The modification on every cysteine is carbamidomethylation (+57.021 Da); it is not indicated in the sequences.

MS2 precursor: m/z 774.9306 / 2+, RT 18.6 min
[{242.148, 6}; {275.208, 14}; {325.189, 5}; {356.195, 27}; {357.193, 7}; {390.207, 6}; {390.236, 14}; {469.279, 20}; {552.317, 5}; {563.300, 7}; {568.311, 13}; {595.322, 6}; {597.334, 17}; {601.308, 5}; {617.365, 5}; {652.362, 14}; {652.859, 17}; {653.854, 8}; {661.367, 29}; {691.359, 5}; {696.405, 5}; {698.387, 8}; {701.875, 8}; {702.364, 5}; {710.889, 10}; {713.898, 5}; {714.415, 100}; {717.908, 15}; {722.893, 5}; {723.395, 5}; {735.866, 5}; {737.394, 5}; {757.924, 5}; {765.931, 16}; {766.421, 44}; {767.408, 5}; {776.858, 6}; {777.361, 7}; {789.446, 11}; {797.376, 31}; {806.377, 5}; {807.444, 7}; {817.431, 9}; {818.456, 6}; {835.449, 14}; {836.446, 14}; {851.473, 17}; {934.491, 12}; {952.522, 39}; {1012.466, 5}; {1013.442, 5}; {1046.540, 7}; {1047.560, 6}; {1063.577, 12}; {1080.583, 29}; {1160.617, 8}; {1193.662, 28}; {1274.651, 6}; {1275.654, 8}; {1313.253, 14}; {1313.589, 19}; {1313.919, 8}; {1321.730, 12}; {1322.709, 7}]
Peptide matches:
- NIQLQTHPNIDKK 99%
Modified residues: none; Chemical formula: C67H113N21O21; Calculated mass: 1547.8420 Da; Precursor mass error: +3.0 ppm; Backbone bonds with an ion: 12 of 12; Measured neutral mass: 1547.847 Da; Stretches of unproven order: none
Fragment matches:
275.208 y2
325.189 internal-PNI
356.195 b3
390.236 y3
469.279 b4
568.311 internal-PNIDK
597.334 b5
617.365 y5
652.362 y11-18^2
652.859 y11-17^2
661.367 y11^2
696.405 y6-18
698.387 b6
701.875 b12^2
714.415 y6
717.908 y12^2
765.931 precursor-18^2
766.421 precursor-17^2
807.444 a7
817.431 b7-18
835.449 b7
836.446 b7 iso1
851.473 y7
952.522 y8
1046.540 b9
1080.583 y9
1193.662 y10
1274.651 b11
1275.654 b11 iso1
1321.730 y11

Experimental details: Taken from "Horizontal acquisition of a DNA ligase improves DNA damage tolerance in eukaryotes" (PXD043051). Sample species: Adineta vaga. The proteins had been digested by trypsin. Recorded on timsTOF Pro.